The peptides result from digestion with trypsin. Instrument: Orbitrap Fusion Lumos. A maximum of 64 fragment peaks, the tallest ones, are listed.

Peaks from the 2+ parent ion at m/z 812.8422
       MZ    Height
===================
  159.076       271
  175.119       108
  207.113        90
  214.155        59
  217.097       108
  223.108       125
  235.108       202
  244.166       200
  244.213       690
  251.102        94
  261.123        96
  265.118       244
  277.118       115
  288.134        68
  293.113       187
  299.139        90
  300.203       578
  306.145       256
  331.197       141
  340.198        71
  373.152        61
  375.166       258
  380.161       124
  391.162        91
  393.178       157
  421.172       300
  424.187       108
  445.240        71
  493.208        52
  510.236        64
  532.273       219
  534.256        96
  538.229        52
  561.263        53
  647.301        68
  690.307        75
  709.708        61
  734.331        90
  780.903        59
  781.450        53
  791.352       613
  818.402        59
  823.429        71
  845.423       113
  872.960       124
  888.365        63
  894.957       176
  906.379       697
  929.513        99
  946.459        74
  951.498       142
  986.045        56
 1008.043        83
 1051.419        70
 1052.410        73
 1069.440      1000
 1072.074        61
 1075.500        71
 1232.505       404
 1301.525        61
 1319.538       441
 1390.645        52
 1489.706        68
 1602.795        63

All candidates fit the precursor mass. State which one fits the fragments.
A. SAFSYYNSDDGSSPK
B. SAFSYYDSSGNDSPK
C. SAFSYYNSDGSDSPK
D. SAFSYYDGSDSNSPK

D. Number of matched b and y ions: 9 for A, 10 for B, 9 for C and 14 for D.

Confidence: 99%
Peak annotations:
159.08: b2
207.11: FS-CO internal
217.10: FS-H2O internal
223.11: SY-CO internal
235.11: FS internal
244.17: y2
251.10: SY internal
288.13: b3-H2O
306.15: b3
331.20: y3
375.17: b4-H2O
393.18: b4
445.24: y4
532.27: y5
538.23: b5-H2O
647.30: y6
734.33: y7
791.35: y8
888.37: y9-H2O
906.38: y9
1052.41: y10-NH3
1069.44: y10
1232.51: y11
1301.53: y12-H2O
1319.54: y12